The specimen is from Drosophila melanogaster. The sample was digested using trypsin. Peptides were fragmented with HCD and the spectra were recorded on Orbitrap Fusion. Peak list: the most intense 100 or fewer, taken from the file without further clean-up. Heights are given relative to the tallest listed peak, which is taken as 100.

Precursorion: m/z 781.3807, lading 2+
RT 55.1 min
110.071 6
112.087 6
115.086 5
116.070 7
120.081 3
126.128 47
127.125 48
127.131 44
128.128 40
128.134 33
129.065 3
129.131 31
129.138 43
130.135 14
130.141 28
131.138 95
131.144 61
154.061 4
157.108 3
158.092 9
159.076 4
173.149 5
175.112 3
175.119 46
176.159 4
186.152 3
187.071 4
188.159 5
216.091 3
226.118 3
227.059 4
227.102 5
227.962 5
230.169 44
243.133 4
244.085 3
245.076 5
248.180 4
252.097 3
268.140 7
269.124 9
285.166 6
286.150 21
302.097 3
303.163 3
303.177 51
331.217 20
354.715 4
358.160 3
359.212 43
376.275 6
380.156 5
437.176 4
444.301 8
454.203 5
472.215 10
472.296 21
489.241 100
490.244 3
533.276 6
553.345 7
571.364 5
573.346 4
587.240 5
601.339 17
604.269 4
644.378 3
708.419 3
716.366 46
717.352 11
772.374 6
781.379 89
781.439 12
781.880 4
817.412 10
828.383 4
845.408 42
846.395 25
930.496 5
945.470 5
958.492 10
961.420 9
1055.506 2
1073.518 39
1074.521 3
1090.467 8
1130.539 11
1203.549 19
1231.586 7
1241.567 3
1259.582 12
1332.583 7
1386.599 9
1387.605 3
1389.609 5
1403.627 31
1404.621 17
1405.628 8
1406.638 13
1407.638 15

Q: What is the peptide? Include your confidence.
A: {"[TMT6plex]-ELEN[Deamidated]ELDGEQR": "99%"}

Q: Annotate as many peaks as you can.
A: immonium R-NH3 at 112.087, reporter ion at 126.128, reporter ion at 127.125, reporter ion at 127.131, reporter ion at 128.128, reporter ion at 128.134, reporter ion at 129.131, reporter ion at 129.138, reporter ion at 130.135, reporter ion at 130.141, reporter ion at 131.138, reporter ion at 131.144, y1-H2O at 157.108, y1-NH3 at 158.092, int GE-CO at 159.076, y1 at 175.119, int GE at 187.071, tag ion at 230.169, int LE at 243.133, int EN[Deamidated] at 245.076, y2-H2O at 285.166, y2-NH3 at 286.150, int DGE at 302.097, y2 at 303.177, a1 at 331.217, int LEN[Deamidated] at 358.160, b1 at 359.212, a2 at 444.301, y4-NH3 at 472.215, b2 at 472.296, y4 at 489.241, y4 isotope at 490.244, a3 at 573.346, y5-NH3 at 587.240, b3 at 601.339, y5 at 604.269, b4 at 716.366, y6 at 717.352, precursor-H2O^2+ at 772.374, precursor^2+ at 781.379, precursor^2+ isotope at 781.880, a5 at 817.412, b5-NH3 at 828.383, b5 at 845.408, y7 at 846.395, a6 at 930.496, b6 at 958.492, y8 at 961.420, b7-H2O at 1055.506, b7 at 1073.518, b7 isotope at 1074.521, y9 at 1090.467, b8 at 1130.539, y10 at 1203.549, a9 at 1231.586, b9-H2O at 1241.567, b9 at 1259.582

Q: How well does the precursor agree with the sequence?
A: theoretical_mz=781.3808; error=-0.1 ppm.

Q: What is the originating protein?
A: Myosin heavy chain, muscle (Mhc, P05661), residues 1820 to 1830; it is shared, with other genes numbering 1.

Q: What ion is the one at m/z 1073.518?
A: That peak, m/z 1073.518, is b7: the first 7 residues (ELENELD), charge 1+.